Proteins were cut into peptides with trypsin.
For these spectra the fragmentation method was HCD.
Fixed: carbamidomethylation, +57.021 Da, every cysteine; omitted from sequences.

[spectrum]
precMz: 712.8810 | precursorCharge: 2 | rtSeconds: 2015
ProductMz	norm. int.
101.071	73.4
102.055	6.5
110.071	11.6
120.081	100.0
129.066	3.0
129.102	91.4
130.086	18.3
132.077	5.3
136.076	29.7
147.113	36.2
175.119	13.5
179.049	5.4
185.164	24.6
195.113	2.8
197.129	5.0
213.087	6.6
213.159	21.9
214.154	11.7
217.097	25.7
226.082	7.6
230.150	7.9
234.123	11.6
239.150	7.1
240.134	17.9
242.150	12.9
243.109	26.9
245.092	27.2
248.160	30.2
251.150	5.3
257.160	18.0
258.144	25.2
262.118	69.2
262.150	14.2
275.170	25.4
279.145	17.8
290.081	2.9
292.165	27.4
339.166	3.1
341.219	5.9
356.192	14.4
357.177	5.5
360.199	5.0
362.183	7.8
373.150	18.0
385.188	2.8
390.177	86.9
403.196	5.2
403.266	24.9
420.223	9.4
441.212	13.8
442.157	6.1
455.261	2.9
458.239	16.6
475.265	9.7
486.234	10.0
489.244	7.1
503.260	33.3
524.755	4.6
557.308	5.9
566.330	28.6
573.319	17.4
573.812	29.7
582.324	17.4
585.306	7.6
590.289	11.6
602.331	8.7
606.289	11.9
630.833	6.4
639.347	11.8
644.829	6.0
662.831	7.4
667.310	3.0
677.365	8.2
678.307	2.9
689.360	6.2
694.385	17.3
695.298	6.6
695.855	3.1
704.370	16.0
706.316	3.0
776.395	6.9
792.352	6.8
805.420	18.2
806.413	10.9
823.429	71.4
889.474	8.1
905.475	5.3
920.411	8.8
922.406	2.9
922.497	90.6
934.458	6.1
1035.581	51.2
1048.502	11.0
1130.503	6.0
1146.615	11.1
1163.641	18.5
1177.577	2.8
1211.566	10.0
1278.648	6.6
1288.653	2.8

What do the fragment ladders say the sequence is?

Precursor m/z 712.8810 at 2+ works out to 1423.747 Da neutral mass.

From the C-terminus, the y series, with water plus one proton (19.018) as its origin:
y1 147.113: +128.095 = K
y2 275.170: +128.057 = Q
y3 403.266: +128.096 = K
y4 566.330: +163.064 = Y
y5 694.385: +128.055 = Q
y6 823.429: +129.044 = E
y7 922.497: +99.068 = V
y8 1035.581: +113.084 = L/I
y9 1163.641: +128.060 = Q
Gap from the last y ion to MH+: 261.11 = a mass that would fit F + N

b ions: N-terminus first, starting mass one proton (1.007):
b2 262.118: +261.111 = a mass that would fit F + N
b3 390.177: +128.059 = Q
b4 503.260: +113.083 = L/I
b5 602.331: +99.071 = V
b? 1278.648: +676.317 = an open gap
From the final b ion to the full peptide (MH+, water subtracted): 128.10 = K

Partial sequence: [261.111]QLVEQYKQK. L is written for L/I.

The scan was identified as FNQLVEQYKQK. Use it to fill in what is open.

- FN: calculated 261.111, observed 261.111
The peptide's calculated mass is 1423.746 Da.

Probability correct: 0.99
Identified fragments: 120.081 (F immonium) | 129.102 (y1-H2O) | 922.497 (y7) | 390.177 (b3) | 101.071 (Q immonium) | 823.429 (y6) | 262.118 (b2) | 1035.581 (y8) | 147.113 (y1) | 503.260 (b4) | 136.076 (Y immonium) | 573.812 (y9-NH3++) | 566.330 (y4) | 292.165 (int. YK) | 245.092 (b2-NH3) | 243.109 (int. NQ) | 275.170 (y2) | 258.144 (y2-NH3) | 403.266 (y3) | 185.164 (int. LV-CO) | 213.159 (int. LV) | 1163.641 (y9) | 130.086 (y1-NH3) | 805.420 (y6-H2O) | 257.160 (y2-H2O) | 373.150 (b3-NH3) | 582.324 (y9++) | 573.319 (y9-H2O++) | 694.385 (y5) | 704.370 (prec-NH3++) | 356.192 (int. NQL) | 242.150 (int. QL) | 639.347 (y10++) | 214.154 (int. QL-CO) | 234.123 (a2) | 1146.615 (y9-NH3) | 486.234 (b4-NH3) | 475.265 (a4) | 420.223 (int. QYK) | 602.331 (b5) | 677.365 (y5-NH3) | 362.183 (a3) | 585.306 (b5-NH3) | 1278.648 (b10) | 102.055 (E immonium) | 341.219 (int. QLV) | 357.177 (int. VEQ) | 905.475 (y7-NH3) | 339.166 (int. VEQ-H2O) | 455.261 (int. NQLV)